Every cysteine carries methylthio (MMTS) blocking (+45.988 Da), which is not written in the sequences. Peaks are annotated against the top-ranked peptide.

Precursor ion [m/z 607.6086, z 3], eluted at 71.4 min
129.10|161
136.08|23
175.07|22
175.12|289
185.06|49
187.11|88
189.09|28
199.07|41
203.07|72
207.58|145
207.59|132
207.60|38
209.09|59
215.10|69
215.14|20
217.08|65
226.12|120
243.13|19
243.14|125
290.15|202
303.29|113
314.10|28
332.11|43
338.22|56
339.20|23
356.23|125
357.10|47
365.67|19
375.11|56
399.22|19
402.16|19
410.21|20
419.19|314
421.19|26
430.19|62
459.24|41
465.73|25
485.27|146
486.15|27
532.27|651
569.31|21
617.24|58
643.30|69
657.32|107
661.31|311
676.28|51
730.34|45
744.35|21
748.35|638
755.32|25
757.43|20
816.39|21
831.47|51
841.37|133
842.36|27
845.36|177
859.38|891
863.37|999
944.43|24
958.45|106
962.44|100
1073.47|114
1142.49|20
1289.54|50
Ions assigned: y1+ 175.12 | y2+ 290.15 | y3+ 419.19 | y4+ 532.27 | y5+ 661.31 | y6+ 748.35 | y7+ 863.37 | y8+ 962.44 | b2+ 243.14 | b3+ 356.23 | b4+ 485.27 | b6+ 657.32 | b7+ 744.35 | b8+ 859.38 | b8++ 430.19 | b9+ 958.45 | b10+ 1073.47 | b12+ 1289.54 | y3-NH3+ 402.16 | y5-H2O+ 643.30 | y6-H2O+ 730.34 | y6-H2O++ 365.67 | y7-H2O+ 845.36 | y8-H2O+ 944.43 | b2-NH3+ 226.12 | b3-H2O+ 338.22 | b3-NH3+ 339.20 | b8-H2O+ 841.37 | b8-NH3+ 842.36 | b8-H2O++ 421.19 | b11-H2O+ 1142.49 | int DS-CO 175.07 | int DS-H2O 185.06 | int DV-CO 187.11 | int SE-CO 189.09 | int SE-H2O 199.07 | int DS 203.07 | int DV 215.10 | int LE-CO 215.14 | int SE 217.08 | int LE 243.13 | int DSE-H2O 314.10 | int DSE 332.11 | int GDSD 375.11
Match: NKLEGDSDVDSELEDR (prob. 0.98)
Cleavages seen: 13 of 15; Measured neutral mass: 1819.804 Da

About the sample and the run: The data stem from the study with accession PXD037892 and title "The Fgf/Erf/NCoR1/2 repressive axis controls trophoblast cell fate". The origin of the sample is Mus musculus. Recorded for this sample: strain: TSGFP trophoblast stem cell line; material: trophoblast stem cells; genotype: Tbl1x-3xFlag overexpression; treatment: PD0325901; dose: 3 µM; extract: anti-FLAG co-immunoprecipitation of nuclear extract, on-bead digest; method: Q Exactive HF. Proteins were proteolysed with trypsin. Frag. method: HCD.